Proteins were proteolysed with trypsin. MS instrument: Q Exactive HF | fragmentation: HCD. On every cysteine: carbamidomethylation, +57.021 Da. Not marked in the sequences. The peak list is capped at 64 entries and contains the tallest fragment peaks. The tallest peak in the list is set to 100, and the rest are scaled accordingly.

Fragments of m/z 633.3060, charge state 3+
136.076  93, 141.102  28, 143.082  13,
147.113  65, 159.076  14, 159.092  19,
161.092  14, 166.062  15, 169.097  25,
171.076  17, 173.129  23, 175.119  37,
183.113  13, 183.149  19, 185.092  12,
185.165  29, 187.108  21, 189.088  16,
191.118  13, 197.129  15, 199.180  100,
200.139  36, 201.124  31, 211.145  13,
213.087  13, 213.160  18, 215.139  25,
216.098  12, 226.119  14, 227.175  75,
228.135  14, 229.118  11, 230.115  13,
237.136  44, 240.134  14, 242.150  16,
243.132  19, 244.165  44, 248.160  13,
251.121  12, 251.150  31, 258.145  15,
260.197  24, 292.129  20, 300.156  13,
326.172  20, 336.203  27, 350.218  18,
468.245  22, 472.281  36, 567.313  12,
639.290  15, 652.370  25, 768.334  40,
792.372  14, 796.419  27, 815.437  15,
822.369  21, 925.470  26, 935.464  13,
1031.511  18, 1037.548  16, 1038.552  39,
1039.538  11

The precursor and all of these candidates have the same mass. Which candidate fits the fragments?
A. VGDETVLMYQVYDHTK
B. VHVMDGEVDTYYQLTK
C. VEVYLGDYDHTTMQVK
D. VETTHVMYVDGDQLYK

Best fit: B
Count the b and y ions that match: 2 for A, 9 for B, 2 for C and 2 for D.

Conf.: 0.99
Matched peaks: 136.076 = immonium Y; 147.113 = y1; 237.136 = b2; 248.160 = y2; 336.203 = b3; 472.281 = y4-NH3; 639.290 = b6; 652.370 = y5; 768.334 = b7; 815.437 = y6; 822.369 = y14-H2O++; 1031.511 = y8